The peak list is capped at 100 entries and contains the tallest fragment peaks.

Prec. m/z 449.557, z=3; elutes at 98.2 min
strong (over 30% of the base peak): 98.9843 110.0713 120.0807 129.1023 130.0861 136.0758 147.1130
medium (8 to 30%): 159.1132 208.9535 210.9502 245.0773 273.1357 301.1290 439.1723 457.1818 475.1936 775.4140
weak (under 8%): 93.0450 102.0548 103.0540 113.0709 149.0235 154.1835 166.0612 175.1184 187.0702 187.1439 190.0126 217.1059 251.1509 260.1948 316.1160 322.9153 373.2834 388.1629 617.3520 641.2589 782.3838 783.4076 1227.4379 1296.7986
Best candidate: HYSSPSADELLK
Reliability: very strong, 99%
Modifications: none | Elemental formula: C59H91N15O21 | Theoretical neutral mass: 1345.6514 Da | Intensity explained: 60% | Bonds covered: 8 of 11 | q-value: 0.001 | Stretches of unproven order: H1-Y2, S6-A7, D8-E9
Annotated peaks: imm E at 102.0548, imm H at 110.0713, y1-H2O at 129.1023, y1-NH3 at 130.0861, imm Y at 136.0758, y1 at 147.1130, internal AD at 187.0702, y3^2 at 187.1439, internal DE at 245.0773, y2 at 260.1948, a2 at 273.1357, b2 at 301.1290, internal ADE at 316.1160, y3 at 373.2834, b3 at 388.1629, b4-H2O at 457.1818, b4 at 475.1936, y5 at 617.3520, b6-H2O at 641.2589, y7 at 775.4140

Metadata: Proteolysis: trypsin.